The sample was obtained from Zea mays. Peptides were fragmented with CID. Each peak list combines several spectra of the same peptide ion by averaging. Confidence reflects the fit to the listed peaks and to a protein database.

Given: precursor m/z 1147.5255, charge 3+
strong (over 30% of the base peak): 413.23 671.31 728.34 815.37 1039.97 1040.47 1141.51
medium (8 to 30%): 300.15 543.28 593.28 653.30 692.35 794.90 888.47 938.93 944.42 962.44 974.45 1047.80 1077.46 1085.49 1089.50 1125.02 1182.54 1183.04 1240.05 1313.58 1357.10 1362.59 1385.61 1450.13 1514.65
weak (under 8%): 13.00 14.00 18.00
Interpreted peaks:
300.15,b(3)
413.23,b(4)
593.28,y(6)
653.30,b(6)-H2O
671.31,b(6)
692.35,y(7)
728.34,b(7)
815.37,b(8)
888.47,y(9)
938.93,y(18) 2+
944.42,b(9)-H2O
962.44,b(9)
974.45,y(19) 2+
1039.97,y(20) 2+
1040.47,y(20) 2+ M+1
1047.80,y(30) 3+
1077.46,b(10)
1085.49,y(31) 3+
1089.50,y(21) 2+
1125.02,y(22) 2+
1141.51,prec-H2O 3+
1182.54,y(23) 2+
1183.04,y(23) 2+ M+1
1240.05,y(24) 2+
1313.58,y(25) 2+
1357.10,y(26) 2+
1362.59,b(13)
1385.61,y(27) 2+
1450.13,y(28) 2+
1514.65,y(29) 2+
Matches:
#1 ADLLEEGSFDDAVMAC(cam)EGVFHTASPVVTGSNSK [confident, 99%]
Modified residues: carbamidomethylation on C16
Molecular formula: C146H226N38O54S2
Cleavages seen: 17 of 32
Residues the ladder does not order: A1-D2, C16-S24, P25-V26, T28-K33